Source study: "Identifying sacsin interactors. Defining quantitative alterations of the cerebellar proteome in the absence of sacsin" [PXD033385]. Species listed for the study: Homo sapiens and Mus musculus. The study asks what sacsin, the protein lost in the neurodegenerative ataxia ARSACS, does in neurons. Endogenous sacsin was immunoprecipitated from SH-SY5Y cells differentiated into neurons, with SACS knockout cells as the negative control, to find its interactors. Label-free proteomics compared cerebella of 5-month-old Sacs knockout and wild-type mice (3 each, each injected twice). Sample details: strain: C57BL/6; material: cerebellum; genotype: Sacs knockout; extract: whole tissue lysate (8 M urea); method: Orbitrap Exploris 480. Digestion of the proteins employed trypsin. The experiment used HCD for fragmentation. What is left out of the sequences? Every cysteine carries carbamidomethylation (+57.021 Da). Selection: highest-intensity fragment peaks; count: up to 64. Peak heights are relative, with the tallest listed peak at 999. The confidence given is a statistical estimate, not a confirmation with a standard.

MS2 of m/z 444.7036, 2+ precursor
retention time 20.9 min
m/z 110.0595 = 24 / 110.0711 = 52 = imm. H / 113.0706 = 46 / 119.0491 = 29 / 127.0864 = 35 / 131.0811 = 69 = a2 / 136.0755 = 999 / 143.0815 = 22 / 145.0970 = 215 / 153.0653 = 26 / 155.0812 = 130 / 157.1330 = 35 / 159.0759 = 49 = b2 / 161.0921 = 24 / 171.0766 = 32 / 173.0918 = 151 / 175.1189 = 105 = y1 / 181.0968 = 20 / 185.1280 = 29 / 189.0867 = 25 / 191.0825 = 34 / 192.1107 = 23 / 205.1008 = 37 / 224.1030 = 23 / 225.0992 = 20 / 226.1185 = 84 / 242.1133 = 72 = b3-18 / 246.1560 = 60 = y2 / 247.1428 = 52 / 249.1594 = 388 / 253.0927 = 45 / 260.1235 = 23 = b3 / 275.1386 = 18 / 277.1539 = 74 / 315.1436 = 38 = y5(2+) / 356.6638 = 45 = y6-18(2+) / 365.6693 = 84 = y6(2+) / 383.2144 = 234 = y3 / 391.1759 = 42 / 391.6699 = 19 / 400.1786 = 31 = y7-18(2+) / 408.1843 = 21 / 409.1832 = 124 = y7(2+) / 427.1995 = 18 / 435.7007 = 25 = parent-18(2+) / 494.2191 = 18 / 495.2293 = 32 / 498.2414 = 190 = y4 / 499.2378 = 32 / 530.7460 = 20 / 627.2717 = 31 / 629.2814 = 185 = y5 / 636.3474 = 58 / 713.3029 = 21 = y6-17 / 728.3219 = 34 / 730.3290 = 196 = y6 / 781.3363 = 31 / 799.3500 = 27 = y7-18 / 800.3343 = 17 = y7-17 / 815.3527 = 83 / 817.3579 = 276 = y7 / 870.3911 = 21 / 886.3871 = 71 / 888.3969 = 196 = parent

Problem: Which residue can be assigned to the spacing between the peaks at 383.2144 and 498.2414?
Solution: The match is aspartate (D): gap 115.0270, residue mass 115.0269.

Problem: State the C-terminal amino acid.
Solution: Arginine, symbol R.

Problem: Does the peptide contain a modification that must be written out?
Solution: No, none.

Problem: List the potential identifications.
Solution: ASTMDHAR
Certainty: high, 99%

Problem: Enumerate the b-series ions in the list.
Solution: b2 and b3.

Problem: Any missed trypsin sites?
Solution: No site was missed.

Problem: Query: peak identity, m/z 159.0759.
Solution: Peak m/z 159.0759 -> b2: the first 2 residues (AS), charge 1+.